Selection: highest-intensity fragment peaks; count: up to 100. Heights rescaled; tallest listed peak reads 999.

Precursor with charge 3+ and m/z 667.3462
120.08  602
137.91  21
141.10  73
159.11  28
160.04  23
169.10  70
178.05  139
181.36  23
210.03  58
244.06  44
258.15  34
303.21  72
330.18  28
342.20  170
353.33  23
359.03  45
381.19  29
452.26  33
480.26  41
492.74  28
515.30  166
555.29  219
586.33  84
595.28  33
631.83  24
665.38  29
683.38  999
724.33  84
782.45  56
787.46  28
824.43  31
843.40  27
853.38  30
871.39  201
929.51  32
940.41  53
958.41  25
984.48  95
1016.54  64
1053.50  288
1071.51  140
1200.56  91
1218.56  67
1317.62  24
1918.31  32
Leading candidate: SVGHVDEFLSFVPAPDRK
Chance of being right: 99%
Alternatives: none
Modified residues: none | Calculated monoisotopic mass: 1999.0163 Da | Protein: Protein-arginine deiminase type-4 (PADI4, Q9UM07) | Taxon: Homo sapiens | Stretches of unproven order: S1-H4, P15-D16, R17-K18
Labelled peaks:
- y(2), 303.21
- y(4), 515.30
- y(4)^2+, 258.15
- y(5), 586.33
- y(6), 683.38
- y(6)^2+, 342.20
- y(7), 782.45
- y(8), 929.51
- y(9), 1016.54
- b(4), 381.19
- b(5), 480.26
- b(6), 595.28
- b(7), 724.33
- b(8), 871.39
- b(9), 984.48
- b(9)^2+, 492.74
- b(10), 1071.51
- b(11), 1218.56
- y(6)-18, 665.38
- b(2)-18, 169.10
- b(8)-18, 853.38
- b(10)-18, 1053.50
- b(11)-18, 1200.56
- a(2), 159.11
- a(5), 452.26
- a(8), 843.40
- Imm-F, 120.08

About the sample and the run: Proteolysis was carried out with trypsin. Fragmentation was carried out by HCD, with Q Exactive as the instrument.